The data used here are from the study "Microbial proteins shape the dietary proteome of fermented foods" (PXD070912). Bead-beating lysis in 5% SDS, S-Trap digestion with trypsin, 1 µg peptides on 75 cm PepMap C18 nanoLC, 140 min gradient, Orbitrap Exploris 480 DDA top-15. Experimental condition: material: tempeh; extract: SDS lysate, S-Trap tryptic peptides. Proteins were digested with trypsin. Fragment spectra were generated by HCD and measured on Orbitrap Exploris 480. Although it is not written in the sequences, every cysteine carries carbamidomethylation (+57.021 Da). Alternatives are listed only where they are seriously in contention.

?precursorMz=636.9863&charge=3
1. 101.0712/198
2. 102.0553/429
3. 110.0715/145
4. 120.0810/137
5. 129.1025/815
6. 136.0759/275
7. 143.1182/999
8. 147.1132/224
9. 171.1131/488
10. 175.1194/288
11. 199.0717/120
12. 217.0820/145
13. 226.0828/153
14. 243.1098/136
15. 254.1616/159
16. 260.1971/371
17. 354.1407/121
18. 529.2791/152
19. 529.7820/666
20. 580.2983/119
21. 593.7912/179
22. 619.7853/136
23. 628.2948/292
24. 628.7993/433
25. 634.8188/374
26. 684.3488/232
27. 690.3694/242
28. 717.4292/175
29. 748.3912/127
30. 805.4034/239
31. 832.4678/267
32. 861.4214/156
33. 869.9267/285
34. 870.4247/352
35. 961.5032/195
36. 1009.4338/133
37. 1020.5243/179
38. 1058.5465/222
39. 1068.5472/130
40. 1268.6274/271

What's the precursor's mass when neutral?
(m/z − 1.00728) × 3 = 1907.937 Da.

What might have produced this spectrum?
AVENQVAENYYRPDLK
Probability correct: 99%
Other possibilities: none close

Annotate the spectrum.
101.0712 Imm-Q, 102.0553 Imm-E, 129.1025 y(1)-H2O, 136.0759 Imm-Y, 143.1182 a(2), 147.1132 y(1), 171.1131 b(2), 260.1971 y(2), 634.8188 y(10)²⁺, 684.3488 y(11)²⁺, 805.4034 y(13)²⁺, 869.9267 y(14)²⁺, 870.4247 y(14)²⁺ isotope, 1068.5472 y(8), 1268.6274 y(10)